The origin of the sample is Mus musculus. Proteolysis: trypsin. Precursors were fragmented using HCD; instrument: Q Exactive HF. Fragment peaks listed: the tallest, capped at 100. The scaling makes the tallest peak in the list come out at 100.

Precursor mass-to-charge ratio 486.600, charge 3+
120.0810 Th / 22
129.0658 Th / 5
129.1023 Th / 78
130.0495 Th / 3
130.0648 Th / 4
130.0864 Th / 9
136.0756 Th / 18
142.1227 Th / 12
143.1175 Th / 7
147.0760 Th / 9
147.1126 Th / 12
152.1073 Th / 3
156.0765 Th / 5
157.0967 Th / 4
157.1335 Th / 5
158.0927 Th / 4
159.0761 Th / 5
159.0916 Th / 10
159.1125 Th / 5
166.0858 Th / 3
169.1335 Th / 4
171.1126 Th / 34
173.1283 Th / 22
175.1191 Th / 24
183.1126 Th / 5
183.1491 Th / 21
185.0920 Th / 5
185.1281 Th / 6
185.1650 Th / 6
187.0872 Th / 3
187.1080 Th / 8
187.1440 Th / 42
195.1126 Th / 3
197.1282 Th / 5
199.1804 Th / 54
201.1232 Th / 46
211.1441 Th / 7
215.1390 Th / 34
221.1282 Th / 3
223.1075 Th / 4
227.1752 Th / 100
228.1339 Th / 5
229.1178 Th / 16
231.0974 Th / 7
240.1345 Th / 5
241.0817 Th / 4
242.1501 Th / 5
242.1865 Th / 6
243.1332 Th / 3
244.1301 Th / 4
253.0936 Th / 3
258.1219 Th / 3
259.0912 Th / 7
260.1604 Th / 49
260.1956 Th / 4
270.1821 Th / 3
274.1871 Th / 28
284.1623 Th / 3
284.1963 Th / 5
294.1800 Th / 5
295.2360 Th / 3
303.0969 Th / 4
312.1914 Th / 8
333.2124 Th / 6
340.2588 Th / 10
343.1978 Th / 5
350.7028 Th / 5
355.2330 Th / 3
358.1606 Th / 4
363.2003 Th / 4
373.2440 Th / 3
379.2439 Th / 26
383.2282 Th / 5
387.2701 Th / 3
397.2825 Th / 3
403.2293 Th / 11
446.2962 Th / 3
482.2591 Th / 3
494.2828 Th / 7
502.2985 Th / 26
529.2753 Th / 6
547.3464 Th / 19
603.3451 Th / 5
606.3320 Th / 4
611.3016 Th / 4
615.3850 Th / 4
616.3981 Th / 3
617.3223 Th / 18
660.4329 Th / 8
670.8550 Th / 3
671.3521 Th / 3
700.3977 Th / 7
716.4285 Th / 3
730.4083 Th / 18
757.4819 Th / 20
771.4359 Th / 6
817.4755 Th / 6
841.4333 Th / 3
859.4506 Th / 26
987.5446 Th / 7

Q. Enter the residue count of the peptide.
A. It contains 12 residues.

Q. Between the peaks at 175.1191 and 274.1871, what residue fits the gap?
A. Between the peaks lies a gap of 99.0680, matching valine (V), for which the residue mass is 99.0684.

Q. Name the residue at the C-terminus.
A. R = arginine.

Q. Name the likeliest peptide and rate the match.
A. VEELKEIDVEVR
Certainty: 0.99
Also possible: none

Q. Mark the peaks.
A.
- y1, 175.12
- y2, 274.19
- y3, 403.23
- y4, 502.30
- y5, 617.32
- y6, 730.41
- y7, 859.45
- y8, 987.54
- b2, 229.12
- b3, 358.16
- y1-17, 158.09
- y7-18, 841.43
- y10-18(2+), 606.33
- y11-18(2+), 670.86
- y11-17(2+), 671.35
- a2, 201.12

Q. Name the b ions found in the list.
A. b2 and b3.